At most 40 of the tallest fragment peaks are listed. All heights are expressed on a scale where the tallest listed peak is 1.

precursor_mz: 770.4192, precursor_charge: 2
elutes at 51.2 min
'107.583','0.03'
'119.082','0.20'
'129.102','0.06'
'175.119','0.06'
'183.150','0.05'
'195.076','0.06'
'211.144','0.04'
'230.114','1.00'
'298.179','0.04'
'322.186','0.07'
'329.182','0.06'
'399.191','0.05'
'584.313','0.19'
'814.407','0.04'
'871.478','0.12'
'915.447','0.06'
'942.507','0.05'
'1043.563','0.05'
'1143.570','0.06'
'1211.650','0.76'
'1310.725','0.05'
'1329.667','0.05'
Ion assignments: 175.119 y1; 322.186 y2; 871.478 y7; 942.507 y8; 1043.563 y9; 1211.650 y11; 1310.725 y12; 230.114 b2; 329.182 b3
Likeliest peptide: TQVPATAGHLLEFR (firm)
Theoretical neutral mass: 1538.8205 Da | Precursor mass error: +2.2 ppm | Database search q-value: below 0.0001
Probable co-eluting peptide: LPSVDLTTEPAPGSR/2 at m/z 770.40, with 211.144 b2; 584.313 y6; 814.407 y8; 915.447 y9; 1143.570 y11; 1329.667 y13

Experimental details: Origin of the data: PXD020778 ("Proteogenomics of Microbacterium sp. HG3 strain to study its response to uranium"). Source organism: Microbacterium sp. Recorded for this sample: strain: HG3. The proteins were cleaved with trypsin. Measured on Q Exactive HF.